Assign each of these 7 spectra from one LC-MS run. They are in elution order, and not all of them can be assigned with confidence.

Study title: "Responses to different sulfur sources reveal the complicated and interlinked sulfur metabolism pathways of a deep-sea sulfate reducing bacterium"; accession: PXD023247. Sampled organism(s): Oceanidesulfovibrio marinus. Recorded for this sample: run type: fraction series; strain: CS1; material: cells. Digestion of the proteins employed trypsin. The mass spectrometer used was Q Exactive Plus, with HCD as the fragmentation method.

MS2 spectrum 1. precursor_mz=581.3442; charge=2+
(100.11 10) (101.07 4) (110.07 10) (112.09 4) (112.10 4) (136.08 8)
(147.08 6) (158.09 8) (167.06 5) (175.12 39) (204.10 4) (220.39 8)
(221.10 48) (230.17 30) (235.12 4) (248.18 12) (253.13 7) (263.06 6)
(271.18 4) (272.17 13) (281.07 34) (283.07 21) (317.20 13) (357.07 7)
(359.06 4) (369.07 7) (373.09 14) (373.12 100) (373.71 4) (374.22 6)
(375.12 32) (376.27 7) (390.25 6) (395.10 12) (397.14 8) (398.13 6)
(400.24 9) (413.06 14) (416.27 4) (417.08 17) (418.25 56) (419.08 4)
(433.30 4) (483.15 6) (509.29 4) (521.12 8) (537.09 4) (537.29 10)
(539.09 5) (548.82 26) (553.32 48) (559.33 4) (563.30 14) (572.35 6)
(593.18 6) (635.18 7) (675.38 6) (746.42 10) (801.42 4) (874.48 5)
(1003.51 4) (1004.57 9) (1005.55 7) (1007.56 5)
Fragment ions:
y1: 175.12
intact tag: 230.17
b1: 317.20
b6: 746.42
y1-NH3: 158.09
b5: 675.38
b7: 874.48
imm(Q): 101.07
y2-NH3: 271.18
y7(2+): 373.71
imm(R-NH3): 112.09
b2: 416.27
Best candidate: [TMT6plex]-SVTSAAQLR
Certainty: 0.75
Not ruled out: anything else - 0.25

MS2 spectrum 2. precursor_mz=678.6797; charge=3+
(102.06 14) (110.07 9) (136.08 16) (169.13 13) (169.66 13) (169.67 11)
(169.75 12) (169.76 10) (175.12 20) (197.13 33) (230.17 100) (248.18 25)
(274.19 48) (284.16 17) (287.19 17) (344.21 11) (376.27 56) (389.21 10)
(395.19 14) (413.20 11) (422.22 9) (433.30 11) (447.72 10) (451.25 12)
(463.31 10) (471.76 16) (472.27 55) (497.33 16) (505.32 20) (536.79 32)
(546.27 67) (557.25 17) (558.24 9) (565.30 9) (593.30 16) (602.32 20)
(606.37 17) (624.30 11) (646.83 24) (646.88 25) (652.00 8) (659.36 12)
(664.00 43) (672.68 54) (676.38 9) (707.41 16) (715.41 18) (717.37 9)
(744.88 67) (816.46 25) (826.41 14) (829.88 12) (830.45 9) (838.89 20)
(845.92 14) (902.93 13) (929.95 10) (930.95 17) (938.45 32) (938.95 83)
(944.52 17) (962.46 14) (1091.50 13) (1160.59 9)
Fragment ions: -
Best candidate: unidentified

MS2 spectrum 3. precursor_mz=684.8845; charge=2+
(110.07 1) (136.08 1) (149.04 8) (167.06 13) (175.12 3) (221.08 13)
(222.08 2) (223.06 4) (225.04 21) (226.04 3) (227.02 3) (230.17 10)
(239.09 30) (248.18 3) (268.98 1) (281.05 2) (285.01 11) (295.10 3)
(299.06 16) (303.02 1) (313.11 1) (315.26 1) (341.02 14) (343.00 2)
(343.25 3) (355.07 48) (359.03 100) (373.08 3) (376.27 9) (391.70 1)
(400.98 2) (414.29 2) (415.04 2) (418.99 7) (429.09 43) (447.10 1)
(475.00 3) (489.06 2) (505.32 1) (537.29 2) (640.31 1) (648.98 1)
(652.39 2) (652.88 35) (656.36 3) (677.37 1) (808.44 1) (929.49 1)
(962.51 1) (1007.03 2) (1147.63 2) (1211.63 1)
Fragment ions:
p-CH4SO(2+): 652.88
intact tag: 230.17
y1: 376.27
b1: 343.25
b2: 414.29
y7-CH4SO: 962.51
a1: 315.26
b7-CH4SO: 929.49
imm(Y): 136.08
y5: 808.44
Best candidate: [TMT6plex]-LAM[Oxidation]GPYDK[TMT6plex]
Certainty: 0.40
Not ruled out: anything else - 0.60

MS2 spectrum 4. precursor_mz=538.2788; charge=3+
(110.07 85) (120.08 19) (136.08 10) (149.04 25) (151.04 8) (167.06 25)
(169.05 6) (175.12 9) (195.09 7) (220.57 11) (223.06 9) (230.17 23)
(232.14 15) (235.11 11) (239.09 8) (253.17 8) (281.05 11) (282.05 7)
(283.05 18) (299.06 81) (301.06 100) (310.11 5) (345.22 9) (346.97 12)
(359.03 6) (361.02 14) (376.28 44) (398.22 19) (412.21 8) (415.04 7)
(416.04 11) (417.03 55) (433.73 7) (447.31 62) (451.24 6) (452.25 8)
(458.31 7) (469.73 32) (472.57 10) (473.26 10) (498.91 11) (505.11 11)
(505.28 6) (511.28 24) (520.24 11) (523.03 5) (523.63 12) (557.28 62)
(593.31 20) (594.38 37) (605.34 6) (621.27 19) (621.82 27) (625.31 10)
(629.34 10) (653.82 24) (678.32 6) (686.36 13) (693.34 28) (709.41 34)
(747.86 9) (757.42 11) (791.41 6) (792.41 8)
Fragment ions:
b4: 693.34
intact tag: 230.17
y2: 232.14
y7-CH4SO: 757.42
b2: 473.26
imm(Y): 136.08
y1: 175.12
y3: 345.22
b5: 792.41
y4: 458.31
y5: 605.34
Best candidate: [TMT6plex]-QN[Deamidated]YGVSEM[Oxidation]LIGR
Certainty: 0.60
Not ruled out: [TMT6plex]-Q[Deamidated]NYGVSEM[Oxidation]LIGR - 0.25; anything else - 0.15
The fragments leave the site open.
Species: Oceanidesulfovibrio marinus

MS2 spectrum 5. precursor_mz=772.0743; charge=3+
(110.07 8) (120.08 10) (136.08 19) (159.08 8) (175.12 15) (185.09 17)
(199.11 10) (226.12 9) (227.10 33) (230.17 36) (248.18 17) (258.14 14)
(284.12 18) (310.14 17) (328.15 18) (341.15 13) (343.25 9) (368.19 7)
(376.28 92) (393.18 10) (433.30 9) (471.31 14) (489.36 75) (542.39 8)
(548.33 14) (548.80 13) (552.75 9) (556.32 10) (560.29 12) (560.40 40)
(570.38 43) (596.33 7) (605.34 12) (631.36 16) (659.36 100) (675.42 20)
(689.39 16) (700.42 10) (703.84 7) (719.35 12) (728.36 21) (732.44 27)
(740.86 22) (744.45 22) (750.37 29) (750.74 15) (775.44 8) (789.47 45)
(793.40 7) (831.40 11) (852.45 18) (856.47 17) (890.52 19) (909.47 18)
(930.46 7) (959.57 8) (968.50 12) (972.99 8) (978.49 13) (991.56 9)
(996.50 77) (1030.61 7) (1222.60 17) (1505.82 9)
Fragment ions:
y1: 376.28
b8: 996.50
y2: 489.36
y6: 789.47
y3: 560.40
intact tag: 230.17
internal PE: 227.10
y5: 732.44
y4: 675.42
y7: 890.52
imm(Y): 136.08
internal PET: 328.15
b7: 909.47
b6: 852.45
internal PET-H2O: 310.14
internal SP: 185.09
b10: 1222.60
b5: 689.39
b8-H2O: 978.49
a8: 968.50
internal PE-CO: 199.11
b1: 343.25
y8: 991.56
y3-H2O: 542.39
internal GT: 159.08
Best candidate: [TMT6plex]-IGTMGYGSPETTTGGN[Deamidated]ALK[TMT6plex]
Certainty: 0.99
Molecular formula: C94[13C]8H166N22[15N]2O34S
Species: Oceanidesulfovibrio marinus

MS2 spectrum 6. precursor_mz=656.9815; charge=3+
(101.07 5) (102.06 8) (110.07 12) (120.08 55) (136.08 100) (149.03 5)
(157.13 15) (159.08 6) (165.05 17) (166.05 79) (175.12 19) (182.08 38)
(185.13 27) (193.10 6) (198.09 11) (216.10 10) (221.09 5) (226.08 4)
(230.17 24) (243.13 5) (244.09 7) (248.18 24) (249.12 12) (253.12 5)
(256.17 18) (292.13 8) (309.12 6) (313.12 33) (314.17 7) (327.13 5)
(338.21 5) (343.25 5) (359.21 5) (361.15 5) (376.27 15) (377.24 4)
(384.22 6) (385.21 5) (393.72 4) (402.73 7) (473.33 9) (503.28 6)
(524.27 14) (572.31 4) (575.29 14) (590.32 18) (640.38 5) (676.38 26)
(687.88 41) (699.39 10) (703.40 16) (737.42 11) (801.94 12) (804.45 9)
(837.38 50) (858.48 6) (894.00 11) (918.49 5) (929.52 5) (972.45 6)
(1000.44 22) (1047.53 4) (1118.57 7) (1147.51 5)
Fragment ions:
imm(Y): 136.08
y1: 182.08
intact tag: 230.17
b3: 590.32
b4: 703.40
b5: 804.45
imm(E): 102.06
internal AYG: 292.13
b8: 1118.57
b2: 503.28
y2: 253.12
b1: 343.25
imm(Q): 101.07
b6: 918.49
b3-H2O: 572.31
b7: 1047.53
Best candidate: [TMT6plex]-IC[Carbamidomethyl]SITNEAYGYQSAY
Certainty: 0.99
Molecular formula: C84[13C]4H130N19[15N]O29S
Species: Oceanidesulfovibrio marinus
Cleavage: one end was not made by the enzyme

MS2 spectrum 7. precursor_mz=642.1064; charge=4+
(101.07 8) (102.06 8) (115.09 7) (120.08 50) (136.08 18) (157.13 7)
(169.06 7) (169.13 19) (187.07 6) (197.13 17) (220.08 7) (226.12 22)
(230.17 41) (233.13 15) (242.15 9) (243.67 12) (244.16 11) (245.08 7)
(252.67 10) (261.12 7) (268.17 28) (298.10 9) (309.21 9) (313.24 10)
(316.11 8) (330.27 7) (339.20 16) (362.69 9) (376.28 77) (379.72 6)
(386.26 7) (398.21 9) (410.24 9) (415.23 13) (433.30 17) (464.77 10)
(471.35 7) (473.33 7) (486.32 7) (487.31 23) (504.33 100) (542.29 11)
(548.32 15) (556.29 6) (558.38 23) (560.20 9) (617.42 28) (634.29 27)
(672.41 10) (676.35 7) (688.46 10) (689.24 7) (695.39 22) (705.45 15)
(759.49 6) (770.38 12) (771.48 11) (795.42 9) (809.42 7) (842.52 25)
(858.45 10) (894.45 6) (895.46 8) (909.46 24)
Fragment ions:
y2: 504.33
y1: 376.28
imm(F): 120.08
intact tag: 230.17
internal PVA: 268.17
y3: 617.42
y2-NH3: 487.31
internal SLK[TMT6plex]: 558.38
internal PV-CO: 169.13
internal PV: 197.13
internal PVAA: 339.20
internal FSLK[TMT6plex]: 705.45
b11(2+): 770.38
y2-NH3(2+): 244.16
y4: 688.46
y2(2+): 252.67
b5-H2O: 560.20
internal PVAAA: 410.24
b3-H2O: 298.10
y3(2+): 309.21
internal LQ: 242.15
a1: 102.06
imm(Q): 101.07
b3: 316.11
b6-H2O: 689.24
internal LK[TMT6plex]: 471.35
b2-H2O: 169.06
internal DE: 245.08
y2-H2O: 486.32
y5: 759.49
b2: 187.07
Best candidate: EGEFDEQFSLK[TMT6plex]PVAAALQK[TMT6plex]
Certainty: 0.90
Molecular formula: C111[13C]8H187N25[15N]2O35
Species: Oceanidesulfovibrio marinus